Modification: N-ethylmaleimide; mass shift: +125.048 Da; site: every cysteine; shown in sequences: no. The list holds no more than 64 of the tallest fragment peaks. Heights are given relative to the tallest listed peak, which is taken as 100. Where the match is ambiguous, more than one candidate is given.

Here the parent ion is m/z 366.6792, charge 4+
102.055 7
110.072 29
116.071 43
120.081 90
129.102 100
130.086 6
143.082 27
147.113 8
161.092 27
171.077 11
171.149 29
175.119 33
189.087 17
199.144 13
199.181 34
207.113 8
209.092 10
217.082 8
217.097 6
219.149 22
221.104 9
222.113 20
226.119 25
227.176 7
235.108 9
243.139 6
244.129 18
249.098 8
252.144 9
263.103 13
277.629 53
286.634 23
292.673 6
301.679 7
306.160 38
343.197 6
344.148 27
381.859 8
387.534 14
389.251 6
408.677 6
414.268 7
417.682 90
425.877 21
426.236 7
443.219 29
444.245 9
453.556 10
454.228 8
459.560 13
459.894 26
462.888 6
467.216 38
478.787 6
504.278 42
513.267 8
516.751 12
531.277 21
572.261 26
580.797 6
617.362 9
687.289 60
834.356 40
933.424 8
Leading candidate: STDKVVFDEHMR
Estimated probability: 99%
PTMs: none; Monoisotopic mass: 1462.6875 Da; Backbone bonds with an ion: 11 of 11; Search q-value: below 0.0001; From protein: LD15904p (pzg, Q9VP57); Protein's organism: Drosophila melanogaster; Neutral mass: 1462.688 Da; Order not shown by the fragments: none
Peak annotations: 175.119: y(1)+, 306.160: y(2)+, 443.219: y(3)+, 222.113: y(3)++, 572.261: y(4)+, 286.634: y(4)++, 687.289: y(5)+, 344.148: y(5)++, 834.356: y(6)+, 417.682: y(6)++, 933.424: y(7)+, 467.216: y(7)++, 516.751: y(8)++, 580.797: y(9)++, 387.534: y(9)+++, 425.877: y(10)+++, 459.560: y(11)+++, 189.087: b(2)+, 531.277: b(5)+, 277.629: y(4)-H2O++, 408.677: y(6)-H2O++, 171.077: b(2)-H2O+, 513.267: b(5)-H2O+, 161.092: a(2)+, 171.149: internal-VV-CO, 199.144: internal-VV, 217.082: internal-TD, 235.108: internal-FD-CO, 244.129: internal-DK, 263.103: internal-FD, 343.197: internal-DKV, 444.245: internal-TDKV, 102.055: imm. E, 110.072: imm. H, 120.081: imm. F

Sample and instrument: The sample is from Drosophila melanogaster. Sample details: strain: S2R+; material: cells; genotype: control knockdown (lacZ dsRNA). The peptides come from proteins digested with trypsin. Acquired on Q Exactive Plus with HCD.